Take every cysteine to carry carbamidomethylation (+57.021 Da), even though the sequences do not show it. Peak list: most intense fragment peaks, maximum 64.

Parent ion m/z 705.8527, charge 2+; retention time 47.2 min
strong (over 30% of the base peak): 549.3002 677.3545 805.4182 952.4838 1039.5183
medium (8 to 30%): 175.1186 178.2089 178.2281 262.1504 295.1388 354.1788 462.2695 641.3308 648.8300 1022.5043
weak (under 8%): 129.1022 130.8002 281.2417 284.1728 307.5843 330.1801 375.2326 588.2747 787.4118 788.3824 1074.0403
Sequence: [Acetyl]-SK[GG]SFQQSSLSR 99%
Modified residues: acetylation on the N-terminus and a diglycine remnant of ubiquitin on K2
Calculated mass: 1409.6899 Da
Precursor mass error: +0.7 ppm
Explained intensity: 76%
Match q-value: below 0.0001
Order taken from the database: none
Peak identities: 1039.5183 y9, 952.4838 y8, 805.4182 y7, 677.3545 y6, 549.3002 y5, 354.1788 b2-H2O, 641.3308 y10(2+), 175.1186 y1, 262.1504 y2, 1022.5043 y9-NH3, 462.2695 y4, 330.1801 y6-H2O(2+), 375.2326 y3, 787.4118 y7-H2O, 788.3824 y7-NH3, 588.2747 b4-H2O

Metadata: The sample analysed here came from Homo sapiens. Recorded for this sample: strain: HEK293T; material: cells; genotype: mysterin RING finger and ATPase mutant (H4014N/K2426A/K2775A) overexpression; extract: K-ε-GG ubiquitin remnant peptide enrichment. Digestion of the proteins employed trypsin. MS/MS on Orbitrap Fusion Lumos, fragmentation by HCD.